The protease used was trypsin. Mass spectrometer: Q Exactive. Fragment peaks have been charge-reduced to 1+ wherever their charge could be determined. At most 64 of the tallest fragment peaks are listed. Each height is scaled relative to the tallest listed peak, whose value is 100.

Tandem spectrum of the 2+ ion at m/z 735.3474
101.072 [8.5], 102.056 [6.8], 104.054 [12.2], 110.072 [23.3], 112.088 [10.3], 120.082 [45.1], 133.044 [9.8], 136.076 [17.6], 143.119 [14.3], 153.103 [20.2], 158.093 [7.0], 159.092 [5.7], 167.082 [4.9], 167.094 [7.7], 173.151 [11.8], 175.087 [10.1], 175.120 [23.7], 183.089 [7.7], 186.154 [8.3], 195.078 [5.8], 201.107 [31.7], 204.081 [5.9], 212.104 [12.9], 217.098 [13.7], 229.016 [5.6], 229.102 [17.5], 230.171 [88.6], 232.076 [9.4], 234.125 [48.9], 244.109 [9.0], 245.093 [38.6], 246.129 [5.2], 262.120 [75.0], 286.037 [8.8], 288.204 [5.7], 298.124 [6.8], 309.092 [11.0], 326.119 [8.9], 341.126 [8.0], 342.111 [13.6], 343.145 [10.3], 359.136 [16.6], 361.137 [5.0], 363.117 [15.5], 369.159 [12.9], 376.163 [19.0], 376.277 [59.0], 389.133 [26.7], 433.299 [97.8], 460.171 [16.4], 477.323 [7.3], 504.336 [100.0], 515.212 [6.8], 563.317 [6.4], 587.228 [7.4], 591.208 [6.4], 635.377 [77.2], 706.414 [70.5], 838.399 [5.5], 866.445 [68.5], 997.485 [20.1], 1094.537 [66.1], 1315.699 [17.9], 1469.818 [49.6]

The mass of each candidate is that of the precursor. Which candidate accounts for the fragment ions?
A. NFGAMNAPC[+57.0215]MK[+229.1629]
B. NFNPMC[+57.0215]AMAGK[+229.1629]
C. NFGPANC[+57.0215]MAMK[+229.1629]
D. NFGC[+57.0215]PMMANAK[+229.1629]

B, i.e. NFNPMC[+57.0215]AMAGK[+229.1629]. Series b and y, matched ions: 2 for A, 10 for B, 2 for C and 2 for D.

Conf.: 0.99
Identified fragments: 376.28 y1 | 433.30 y2 | 504.34 y3 | 635.38 y4 | 706.41 y5 | 866.45 y6 | 997.49 y7 | 1094.54 y8 | 262.12 b2 | 376.16 b3 | 244.11 b2-H2O | 245.09 b2-NH3 | 359.14 b3-NH3 | 587.23 b5-NH3 | 234.13 a2 | 201.11 internal PM-CO | 204.08 internal C[+57.0215]A-CO | 212.10 internal NP | 229.10 internal PM | 232.08 internal C[+57.0215]A | 343.15 internal NPM | 363.12 internal MC[+57.0215]A | 389.13 internal PMC[+57.0215] | 460.17 internal PMC[+57.0215]A | 591.21 internal PMC[+57.0215]AM | 104.05 immonium M | 120.08 immonium F | 133.04 immonium C(cam) | 230.17 tag ion